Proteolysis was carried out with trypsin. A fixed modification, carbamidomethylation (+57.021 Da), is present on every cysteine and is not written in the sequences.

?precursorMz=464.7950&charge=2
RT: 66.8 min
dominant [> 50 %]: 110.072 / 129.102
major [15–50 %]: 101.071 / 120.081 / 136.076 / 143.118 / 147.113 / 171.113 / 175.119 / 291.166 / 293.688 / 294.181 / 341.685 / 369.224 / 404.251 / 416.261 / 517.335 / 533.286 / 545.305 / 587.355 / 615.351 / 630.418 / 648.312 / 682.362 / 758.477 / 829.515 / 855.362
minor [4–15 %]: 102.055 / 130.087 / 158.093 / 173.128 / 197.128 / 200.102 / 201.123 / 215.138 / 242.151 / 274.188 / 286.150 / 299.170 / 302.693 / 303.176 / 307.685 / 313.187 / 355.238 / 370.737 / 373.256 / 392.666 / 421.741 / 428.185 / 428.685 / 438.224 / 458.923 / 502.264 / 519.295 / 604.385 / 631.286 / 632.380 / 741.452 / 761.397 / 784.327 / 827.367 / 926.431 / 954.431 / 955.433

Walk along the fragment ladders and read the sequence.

The precursor m/z of 464.7950 at charge 2+ translates to a neutral mass of 927.575 Da.

The y ladder begins at 19.018 (water plus a proton) and is read from the C-terminus:
y1 147.113: +128.095 = K
y3 291.166: +144.053 = a gap (could be G + S, in either order)
y4 404.251: +113.085 = L/I
y5 517.335: +113.084 = L/I
y6 630.418: +113.083 = L/I
y7 758.477: +128.059 = Q
y8 829.515: +71.038 = A
Remainder from the last y ion to MH+: 99.07 = V

b ions: N-terminus first, starting mass one proton (1.007):
b2 171.113: +170.106 = a gap (could be A + V, or G + L/I, in either order)
b3 299.170: +128.057 = Q

Result: VAQLLL[gap 144.053]K, incomplete where a mass is shown. L = Leu or Ile.

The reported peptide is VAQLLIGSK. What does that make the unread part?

144.053 Da is GS, whose residues add up to 144.053.
Peptide mass: 927.575 Da (calculated).

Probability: 99%
Peak assignments: {"y(1)": 147.113, "y(3)": 291.166, "y(4)": 404.251, "y(5)": 517.335, "y(6)": 630.418, "y(7)": 758.477, "y(8)": 829.515, "b(2)": 171.113, "b(3)": 299.170, "y(1)-H2O": 129.102, "y(1)-NH3": 130.087, "y(7)-NH3": 741.452, "y(7)-H2O²⁺": 370.737, "a(2)": 143.118, "int AQL": 313.187, "immonium Q": 101.071}